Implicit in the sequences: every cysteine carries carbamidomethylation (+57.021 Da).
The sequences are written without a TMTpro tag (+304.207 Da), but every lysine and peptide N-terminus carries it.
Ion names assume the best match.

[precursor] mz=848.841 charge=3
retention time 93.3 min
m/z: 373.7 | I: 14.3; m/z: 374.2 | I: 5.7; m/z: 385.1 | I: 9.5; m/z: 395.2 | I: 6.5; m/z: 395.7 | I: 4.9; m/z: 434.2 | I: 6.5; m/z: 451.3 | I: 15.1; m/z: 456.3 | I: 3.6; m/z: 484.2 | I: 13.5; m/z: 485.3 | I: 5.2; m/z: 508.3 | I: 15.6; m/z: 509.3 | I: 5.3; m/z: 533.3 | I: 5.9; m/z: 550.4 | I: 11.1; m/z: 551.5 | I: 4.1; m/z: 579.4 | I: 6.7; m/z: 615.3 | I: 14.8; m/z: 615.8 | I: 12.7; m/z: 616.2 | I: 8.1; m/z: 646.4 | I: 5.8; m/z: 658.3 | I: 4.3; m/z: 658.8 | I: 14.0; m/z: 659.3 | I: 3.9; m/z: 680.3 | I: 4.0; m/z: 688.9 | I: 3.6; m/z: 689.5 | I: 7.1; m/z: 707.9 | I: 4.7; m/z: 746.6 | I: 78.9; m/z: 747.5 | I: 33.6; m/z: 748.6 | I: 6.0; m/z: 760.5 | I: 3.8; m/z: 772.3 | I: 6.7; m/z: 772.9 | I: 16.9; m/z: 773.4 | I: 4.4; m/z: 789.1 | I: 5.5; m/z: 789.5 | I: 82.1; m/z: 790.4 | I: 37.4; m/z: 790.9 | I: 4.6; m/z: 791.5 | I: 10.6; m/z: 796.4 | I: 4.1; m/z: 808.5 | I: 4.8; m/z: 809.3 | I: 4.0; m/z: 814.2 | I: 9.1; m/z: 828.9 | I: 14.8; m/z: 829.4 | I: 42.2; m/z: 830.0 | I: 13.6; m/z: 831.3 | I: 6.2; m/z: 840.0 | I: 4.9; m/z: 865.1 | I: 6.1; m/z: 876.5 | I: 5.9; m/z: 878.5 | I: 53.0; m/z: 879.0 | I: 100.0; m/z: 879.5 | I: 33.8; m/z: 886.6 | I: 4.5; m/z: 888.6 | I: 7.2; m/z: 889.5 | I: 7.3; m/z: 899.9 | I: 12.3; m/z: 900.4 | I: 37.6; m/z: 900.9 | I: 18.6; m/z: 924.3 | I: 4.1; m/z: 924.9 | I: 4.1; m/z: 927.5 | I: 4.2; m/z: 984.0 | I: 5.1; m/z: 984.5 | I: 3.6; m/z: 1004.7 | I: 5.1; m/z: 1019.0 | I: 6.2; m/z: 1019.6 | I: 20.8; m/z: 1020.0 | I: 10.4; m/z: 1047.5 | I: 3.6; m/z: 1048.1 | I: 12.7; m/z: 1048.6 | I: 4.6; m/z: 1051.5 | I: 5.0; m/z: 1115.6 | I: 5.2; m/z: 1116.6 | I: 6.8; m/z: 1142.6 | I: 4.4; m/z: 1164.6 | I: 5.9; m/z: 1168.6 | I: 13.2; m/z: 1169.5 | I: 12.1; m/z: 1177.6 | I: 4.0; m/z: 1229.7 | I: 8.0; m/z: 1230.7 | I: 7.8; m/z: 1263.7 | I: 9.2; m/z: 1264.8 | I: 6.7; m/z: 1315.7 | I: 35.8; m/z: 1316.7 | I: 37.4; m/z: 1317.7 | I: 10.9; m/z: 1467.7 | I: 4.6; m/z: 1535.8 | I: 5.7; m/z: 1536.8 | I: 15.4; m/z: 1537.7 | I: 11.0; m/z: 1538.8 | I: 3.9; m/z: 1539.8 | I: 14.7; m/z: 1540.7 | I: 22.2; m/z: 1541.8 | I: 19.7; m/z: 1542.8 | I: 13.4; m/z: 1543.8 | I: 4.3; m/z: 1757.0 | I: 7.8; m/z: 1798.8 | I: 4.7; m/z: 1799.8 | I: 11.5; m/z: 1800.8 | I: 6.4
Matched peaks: y5++ = 395.2; y1 = 451.3; y2 = 508.3; y2 isotope = 509.3; y3 = 579.4; y9++ = 615.3; b9++ = 658.8; b10++ = 707.9; b11++ = 772.9; y5 = 789.5; y5 isotope = 790.4; b12++ = 829.4; b13++ = 879.0; y6 = 888.6; b6 = 1004.7; b16++ = 1019.6; b17++ = 1048.1; y9 = 1229.7; y9 isotope = 1230.7; b9 = 1315.7; y12 = 1540.7; y12 isotope = 1541.8
Top hit: RFEPGIPVDVELVPLAGK
Probability: 99%
Modified residues: only the fixed ones; Elemental formula: C106[13C]14H196N24[15N]4O31; Backbone bonds with an ion: 9 of 17; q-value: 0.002; Protein match: Urease subunit beta (ureB, A0A291Q1B3); Precursor neutral mass: 2543.501 Da; Cleavage: one end was not made by the enzyme

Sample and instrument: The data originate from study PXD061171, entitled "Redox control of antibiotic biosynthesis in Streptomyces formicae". The sample under study is from Streptomyces formicae. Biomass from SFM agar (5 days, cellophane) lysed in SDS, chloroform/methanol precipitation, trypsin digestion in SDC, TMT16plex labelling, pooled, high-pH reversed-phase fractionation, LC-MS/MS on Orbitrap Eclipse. Experimental condition: material: whole-cell biomass; medium: SFM agar; time: 5 days growth. Protein cleavage by trypsin. The mass spectrometer used was Orbitrap Eclipse, with CID as the fragmentation method. Fragments were measured at unit resolution, so match them within 0.5 m/z.